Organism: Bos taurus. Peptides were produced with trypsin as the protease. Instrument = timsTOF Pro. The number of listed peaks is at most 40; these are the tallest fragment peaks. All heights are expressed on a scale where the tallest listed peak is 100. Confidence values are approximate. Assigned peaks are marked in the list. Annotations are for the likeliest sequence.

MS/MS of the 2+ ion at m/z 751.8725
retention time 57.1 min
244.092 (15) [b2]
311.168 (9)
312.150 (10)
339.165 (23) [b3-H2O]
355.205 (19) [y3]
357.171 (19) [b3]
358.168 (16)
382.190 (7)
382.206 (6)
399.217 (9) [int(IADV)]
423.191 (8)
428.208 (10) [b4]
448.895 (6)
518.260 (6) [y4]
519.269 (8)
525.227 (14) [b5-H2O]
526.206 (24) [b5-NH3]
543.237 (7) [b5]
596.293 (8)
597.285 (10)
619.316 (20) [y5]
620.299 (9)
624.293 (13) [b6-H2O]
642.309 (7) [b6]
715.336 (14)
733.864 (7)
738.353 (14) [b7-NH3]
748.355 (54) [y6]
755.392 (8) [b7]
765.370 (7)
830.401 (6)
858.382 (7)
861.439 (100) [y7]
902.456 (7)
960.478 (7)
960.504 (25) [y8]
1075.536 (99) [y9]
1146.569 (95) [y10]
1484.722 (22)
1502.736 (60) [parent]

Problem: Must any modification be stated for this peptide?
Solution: Negative.

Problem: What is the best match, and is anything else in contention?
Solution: ENIADVLETYHAK - high, 99%

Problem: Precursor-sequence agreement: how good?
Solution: m/z (calc) = 751.8779; error = -7.2 ppm.

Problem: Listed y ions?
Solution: y3, y4, y5, y6, y7, y8, y9 and y10.